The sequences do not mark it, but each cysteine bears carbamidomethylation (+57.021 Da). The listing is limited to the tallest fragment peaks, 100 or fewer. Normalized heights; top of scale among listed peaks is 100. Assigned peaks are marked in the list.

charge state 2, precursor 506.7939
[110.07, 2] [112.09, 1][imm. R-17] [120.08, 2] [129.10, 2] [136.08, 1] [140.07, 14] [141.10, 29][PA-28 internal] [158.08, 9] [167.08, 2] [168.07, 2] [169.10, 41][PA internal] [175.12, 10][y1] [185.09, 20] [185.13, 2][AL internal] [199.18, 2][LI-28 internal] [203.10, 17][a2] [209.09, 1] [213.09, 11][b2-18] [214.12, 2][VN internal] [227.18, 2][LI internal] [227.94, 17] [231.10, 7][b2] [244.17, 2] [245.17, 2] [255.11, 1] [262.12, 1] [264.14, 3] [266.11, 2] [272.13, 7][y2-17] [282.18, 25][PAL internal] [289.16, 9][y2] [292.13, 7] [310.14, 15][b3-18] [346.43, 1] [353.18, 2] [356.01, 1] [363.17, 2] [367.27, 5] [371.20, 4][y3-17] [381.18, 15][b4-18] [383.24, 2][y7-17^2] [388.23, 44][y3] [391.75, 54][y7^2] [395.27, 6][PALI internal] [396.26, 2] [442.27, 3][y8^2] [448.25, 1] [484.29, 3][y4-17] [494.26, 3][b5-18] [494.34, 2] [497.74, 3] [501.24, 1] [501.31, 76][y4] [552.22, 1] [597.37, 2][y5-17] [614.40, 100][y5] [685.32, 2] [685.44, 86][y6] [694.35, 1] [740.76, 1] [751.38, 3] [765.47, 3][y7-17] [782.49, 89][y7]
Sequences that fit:
1) ETPALIVNR (almost certain, 99%)
Formula: C44H77N13O14 | Theoretical neutral mass: 1011.5713 Da | Precursor mass error: +1.9 ppm | Intensity explained: 85% | Bonds covered: 8 of 8 | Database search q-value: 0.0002 | Measured neutral mass: 1011.573 Da

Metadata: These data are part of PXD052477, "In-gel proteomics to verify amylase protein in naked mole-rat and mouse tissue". The study's record names Mus musculus and Heterocephalus glaber. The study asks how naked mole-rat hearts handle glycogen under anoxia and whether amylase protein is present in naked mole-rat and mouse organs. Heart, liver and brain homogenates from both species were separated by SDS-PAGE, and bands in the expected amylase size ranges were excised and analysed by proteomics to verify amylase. The sample: extract: in-gel tryptic digest. Cleavage enzyme: trypsin. Peptides were fragmented with HCD and the spectra were recorded on Orbitrap Exploris 480.